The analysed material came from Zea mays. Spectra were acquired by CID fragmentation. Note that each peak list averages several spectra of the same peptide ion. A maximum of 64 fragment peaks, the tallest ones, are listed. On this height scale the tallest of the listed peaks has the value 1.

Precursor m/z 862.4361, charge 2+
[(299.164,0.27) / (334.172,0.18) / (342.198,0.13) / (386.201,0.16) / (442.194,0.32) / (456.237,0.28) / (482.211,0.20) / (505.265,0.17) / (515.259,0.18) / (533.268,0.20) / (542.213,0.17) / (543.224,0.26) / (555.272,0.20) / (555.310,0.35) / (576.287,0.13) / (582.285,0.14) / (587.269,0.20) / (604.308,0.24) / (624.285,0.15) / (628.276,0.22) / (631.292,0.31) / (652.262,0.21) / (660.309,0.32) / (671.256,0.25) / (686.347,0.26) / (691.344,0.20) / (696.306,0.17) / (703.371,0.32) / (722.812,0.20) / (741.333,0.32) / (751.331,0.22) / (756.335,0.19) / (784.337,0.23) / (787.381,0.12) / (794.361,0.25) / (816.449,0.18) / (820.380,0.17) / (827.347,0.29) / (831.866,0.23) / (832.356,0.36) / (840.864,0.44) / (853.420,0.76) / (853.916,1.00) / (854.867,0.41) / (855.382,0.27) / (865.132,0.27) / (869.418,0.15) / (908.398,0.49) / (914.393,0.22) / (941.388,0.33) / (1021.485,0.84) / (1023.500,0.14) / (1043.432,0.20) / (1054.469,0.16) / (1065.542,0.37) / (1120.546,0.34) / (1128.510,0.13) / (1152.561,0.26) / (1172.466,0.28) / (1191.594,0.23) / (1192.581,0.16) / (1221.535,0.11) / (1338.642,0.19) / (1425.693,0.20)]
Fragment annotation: 631.292 y6; 794.361 y7 +Y; 908.398 y8 +N; 1021.485 y9 +L; 1120.546 y10 +V; 1191.594 y11 +A; 1338.642 y12 +F; 1425.693 y13 +S; 299.164 b3 +QAV; 386.201 b4 +S; 533.268 b5 +F; 604.308 b6 +A; 703.371 b7 +V; 816.449 b8 +L; 515.259 b5-H2O; 587.269 b6-NH3; 686.347 b7-NH3; 505.265 a5; 853.420 precursor-H2O 2+; 853.916 precursor-NH3 2+; 334.172 VSF internal; 1192.581 y11 iso1
Candidate: QAVSFAVLNYGDNPTK
Certainty: 98%
Modifications: none | Molecular formula: C77H118N20O25 | Share of listed intensity explained: 42% | Bond coverage: 8 of 15